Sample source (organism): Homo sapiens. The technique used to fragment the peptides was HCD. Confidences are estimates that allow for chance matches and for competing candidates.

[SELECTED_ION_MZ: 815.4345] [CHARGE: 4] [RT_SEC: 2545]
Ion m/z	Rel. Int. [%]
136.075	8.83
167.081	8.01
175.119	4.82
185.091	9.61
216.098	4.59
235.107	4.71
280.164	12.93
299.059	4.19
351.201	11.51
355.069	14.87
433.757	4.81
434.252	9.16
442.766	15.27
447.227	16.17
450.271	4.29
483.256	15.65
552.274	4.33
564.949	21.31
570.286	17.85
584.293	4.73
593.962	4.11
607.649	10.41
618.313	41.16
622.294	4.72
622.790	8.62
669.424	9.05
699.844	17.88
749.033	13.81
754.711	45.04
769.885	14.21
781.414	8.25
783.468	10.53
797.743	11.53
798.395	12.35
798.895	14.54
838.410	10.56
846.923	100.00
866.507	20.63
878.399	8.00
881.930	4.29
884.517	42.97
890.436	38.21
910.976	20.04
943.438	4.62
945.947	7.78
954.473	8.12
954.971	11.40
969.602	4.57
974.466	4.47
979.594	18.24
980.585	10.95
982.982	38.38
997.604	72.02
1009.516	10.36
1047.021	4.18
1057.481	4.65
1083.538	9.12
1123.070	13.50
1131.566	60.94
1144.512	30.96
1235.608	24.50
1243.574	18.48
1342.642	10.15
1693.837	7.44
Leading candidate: KLVNTLNTIPSLGQSPGPVVVSNNSSAHGSQR
Est. probability: 99%
Other candidates: none
Formula: C138H232N44O47 | Mass error: -0.8 ppm | Intensity explained: 77% | Protein match: Pogo transposable element with ZNF domain (POGZ, Q7Z3K3) | Residues: 319-350 | Measured neutral mass: 3257.709 Da | Stretches of unproven order: K1-L6, P10-L12, P18-V19, N24-A27, G29-Q31
Labelled peaks:
y1 +R: 175.119
y4 +GSQ: 447.227
y5 +H: 584.293
y9: 943.438
y10 +N: 1057.481
y11 +S: 1144.512
y12 +V: 1243.574
y12²⁺: 622.294
y13 +V: 1342.642
y15²⁺ +PV: 769.885
y16²⁺ +G: 798.395
y17²⁺ +P: 846.923
y17³⁺: 564.949
y18²⁺ +S: 890.436
y18³⁺: 593.962
y19²⁺ +Q: 954.473
y20²⁺ +G: 982.982
y23²⁺ +PSL: 1131.566
y23³⁺: 754.711
b6: 669.424
b7 +N: 783.468
b8 +T: 884.517
b8²⁺: 442.766
b9 +I: 997.604
y17-NH3²⁺: 838.410
y18-NH3²⁺: 881.930
y19-NH3²⁺: 945.947
y20-NH3²⁺: 974.466
y23-NH3²⁺: 1123.070
b8-H2O: 866.507
b8-H2O²⁺: 433.757
b8-NH3²⁺: 434.252
b9-H2O: 979.594
b9-NH3: 980.585
a9: 969.602
internal PS-H2O: 167.081
internal PS: 185.091
internal NT: 216.098
internal PGPV: 351.201
internal PGPVV: 450.271
internal PSLGQ: 483.256
internal PSLGQS: 570.286
y16²⁺+i: 798.895
y19²⁺+i: 954.971